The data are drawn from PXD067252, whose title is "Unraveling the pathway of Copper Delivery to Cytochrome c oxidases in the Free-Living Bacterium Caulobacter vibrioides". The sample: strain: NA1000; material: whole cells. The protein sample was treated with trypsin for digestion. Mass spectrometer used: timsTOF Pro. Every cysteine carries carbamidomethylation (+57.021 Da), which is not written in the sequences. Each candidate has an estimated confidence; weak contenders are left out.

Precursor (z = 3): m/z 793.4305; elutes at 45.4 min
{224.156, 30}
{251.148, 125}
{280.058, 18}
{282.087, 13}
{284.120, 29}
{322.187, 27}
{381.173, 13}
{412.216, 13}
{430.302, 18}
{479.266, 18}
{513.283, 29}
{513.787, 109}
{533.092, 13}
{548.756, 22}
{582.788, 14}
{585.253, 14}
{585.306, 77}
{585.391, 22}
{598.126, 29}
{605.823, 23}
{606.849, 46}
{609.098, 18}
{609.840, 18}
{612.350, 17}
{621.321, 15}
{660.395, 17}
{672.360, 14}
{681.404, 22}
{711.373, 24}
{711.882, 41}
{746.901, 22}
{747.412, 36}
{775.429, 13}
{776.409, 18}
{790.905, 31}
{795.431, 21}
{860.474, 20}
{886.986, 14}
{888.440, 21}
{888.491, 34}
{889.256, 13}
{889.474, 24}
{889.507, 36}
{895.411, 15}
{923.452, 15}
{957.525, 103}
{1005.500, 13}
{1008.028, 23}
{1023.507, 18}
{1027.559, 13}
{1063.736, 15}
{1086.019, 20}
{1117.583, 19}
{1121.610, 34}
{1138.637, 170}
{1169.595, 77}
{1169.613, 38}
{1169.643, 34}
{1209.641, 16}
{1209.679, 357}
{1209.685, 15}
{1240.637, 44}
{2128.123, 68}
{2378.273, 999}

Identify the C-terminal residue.
It is lysine (K).

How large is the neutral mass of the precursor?
That works out to 2377.270 Da: (m/z − 1.00728) × 3.

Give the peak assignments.
- y4, 430.302
- y6 +TE, 660.395
- y8 +AQ[Deamidated], 860.474
- y9 +P, 957.525
- y9(2+), 479.266
- y11 +PD, 1169.613
- y11(2+), 585.306
- y12 +A, 1240.637
- y18(2+), 1008.028
- y19 +L, 2128.123
- b2 +HI, 251.148
- b5 +LFT, 612.350
- b7 +YL, 888.491
- b8(2+) +H, 513.283
- b9 +L, 1138.637
- b10 +A, 1209.679
- b12(2+) +PD, 711.373
- b14(2+) +PA, 795.431
- y6-NH3(2+), 322.187
- p, 2378.273
- internal PAQ[Deamidated]TEG, 585.253

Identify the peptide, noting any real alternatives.
HILFTYLHLAPDPAQ[Deamidated]TEGLLK
Probability correct: 0.98
Not ruled out: none in contention

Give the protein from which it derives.
Alanine dehydrogenase (CCNA_03689, A0A0H3CC84), residues 89 to 109.